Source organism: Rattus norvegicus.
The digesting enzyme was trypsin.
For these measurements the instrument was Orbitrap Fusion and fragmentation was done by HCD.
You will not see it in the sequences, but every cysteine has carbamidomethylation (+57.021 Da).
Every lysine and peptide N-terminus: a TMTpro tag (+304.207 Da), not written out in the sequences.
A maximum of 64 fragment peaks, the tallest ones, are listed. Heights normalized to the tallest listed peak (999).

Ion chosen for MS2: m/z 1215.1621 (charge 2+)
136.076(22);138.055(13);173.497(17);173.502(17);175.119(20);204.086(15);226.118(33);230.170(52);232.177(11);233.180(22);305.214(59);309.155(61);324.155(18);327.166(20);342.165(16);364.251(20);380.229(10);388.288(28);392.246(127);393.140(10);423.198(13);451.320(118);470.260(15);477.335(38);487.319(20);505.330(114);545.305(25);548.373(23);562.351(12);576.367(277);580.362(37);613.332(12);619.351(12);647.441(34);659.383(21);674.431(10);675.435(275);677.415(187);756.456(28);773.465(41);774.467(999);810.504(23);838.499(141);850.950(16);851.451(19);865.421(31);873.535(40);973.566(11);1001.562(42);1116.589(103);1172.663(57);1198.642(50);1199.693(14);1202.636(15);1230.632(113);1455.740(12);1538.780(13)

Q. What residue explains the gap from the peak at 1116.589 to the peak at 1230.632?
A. They sit 114.043 apart, and that matches asparagine (N) (residue mass 114.043).

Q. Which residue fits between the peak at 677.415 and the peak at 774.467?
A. The residue matching the gap of 97.052 is proline (P), residue mass 97.053.

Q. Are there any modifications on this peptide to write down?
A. No, none.

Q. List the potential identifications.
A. SIAVYYDNPQTVPPEK - 99%

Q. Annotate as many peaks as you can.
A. 451.320: y_1, 580.362: y_2, 677.415: y_3, 774.467: y_4, 873.535: y_5, 1199.693: y_8, 392.246: b_1, 505.330: b_2, 576.367: b_3, 675.435: b_4, 838.499: b_5, 1001.562: b_6, 1116.589: b_7, 1230.632: b_8, 1455.740: b_10, 562.351: y_2-H2O, 756.456: y_4-H2O, 487.319: b_2-H2O, 1538.780: b_11-H2O, 364.251: a_1, 477.335: a_2, 548.373: a_3, 647.441: a_4, 810.504: a_5, 973.566: a_6, 1202.636: a_8, 226.118: int. PQ, 309.155: int. PQT-H2O, 324.155: int. PPE, 327.166: int. PQT, 393.140: int. YDN, 136.076: immonium Y, 305.214: intact tag

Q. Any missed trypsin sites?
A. There are none.

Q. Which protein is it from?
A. Testis expressed 264 (Tex264, A6I2V0), residues 76 to 91.

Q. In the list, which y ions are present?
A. y1, y2, y3, y4, y5 and y8.